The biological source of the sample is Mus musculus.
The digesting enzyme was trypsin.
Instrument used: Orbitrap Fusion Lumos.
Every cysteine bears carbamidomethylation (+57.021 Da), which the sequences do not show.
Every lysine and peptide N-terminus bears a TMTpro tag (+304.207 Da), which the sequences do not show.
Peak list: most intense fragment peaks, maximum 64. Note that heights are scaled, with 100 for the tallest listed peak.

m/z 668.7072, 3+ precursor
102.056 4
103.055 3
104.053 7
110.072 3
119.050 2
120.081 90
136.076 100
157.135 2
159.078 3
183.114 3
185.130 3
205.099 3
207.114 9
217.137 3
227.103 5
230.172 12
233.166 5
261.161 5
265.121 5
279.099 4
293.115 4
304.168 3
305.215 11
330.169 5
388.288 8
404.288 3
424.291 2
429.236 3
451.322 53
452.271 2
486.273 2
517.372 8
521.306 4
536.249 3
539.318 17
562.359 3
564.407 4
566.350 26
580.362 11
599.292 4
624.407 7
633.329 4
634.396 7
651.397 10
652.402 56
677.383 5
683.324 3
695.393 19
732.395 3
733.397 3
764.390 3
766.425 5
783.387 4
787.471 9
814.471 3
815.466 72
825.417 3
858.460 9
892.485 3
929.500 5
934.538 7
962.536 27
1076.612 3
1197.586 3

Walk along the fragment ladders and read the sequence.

The precursor m/z of 668.7072 at charge 3+ translates to a neutral mass of 2003.100 Da.

Starting from water plus a proton (19.018), the y series reads from the C-terminus:
y1 451.322: +432.304 = K(+304.21)
y2 566.350: +115.028 = D
y3 695.393: +129.043 = E
y4 858.460: +163.067 = Y
y5 929.500: +71.040 = A
The whole peptide (MH+) lies 1074.61 above the last y ion, matching an unassigned stretch

b series, read from the N-terminus, beginning at a proton (1.007):
b2 539.318: +538.311 = a gap that fits A + Y, or F + S, or H + P, after taking off the terminal +304.21 (order open)
b3 652.402: +113.084 = L/I
b4 815.466: +163.064 = Y
b5 962.536: +147.070 = F

Across the two ladders, b 962.536 to the complement of y 929.500: 113.08 = L/I

These steps get as far as {538.311}LYFLAYEDK, leaving the gaps open. Each L may be isoleucine.

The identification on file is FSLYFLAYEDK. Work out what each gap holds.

[+304.2071]-FS weighs 538.308, for the gap of 538.311.
The peptide's calculated mass is 2003.090 Da.

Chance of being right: 99%
Peak annotations: 136.076 imm. Y, 120.081 imm. F, 815.466 b4, 652.402 b3, 451.322 y1, 962.536 b5, 566.350 y2, 695.393 y3, 539.318 b2, 305.215 tag ion, 787.471 a4, 858.460 y4, 624.407 a3, 934.538 a5, 634.396 b3-H2O, 677.383 y3-H2O, 929.500 y5, 265.121 int(YE-CO), 233.166 int(FL-CO), 261.161 int(FL), 102.056 imm. E, 521.306 b2-H2O, 293.115 int(YE), 733.397 y9^2+, 185.130 int(LA), 157.135 int(LA-CO), 424.291 a1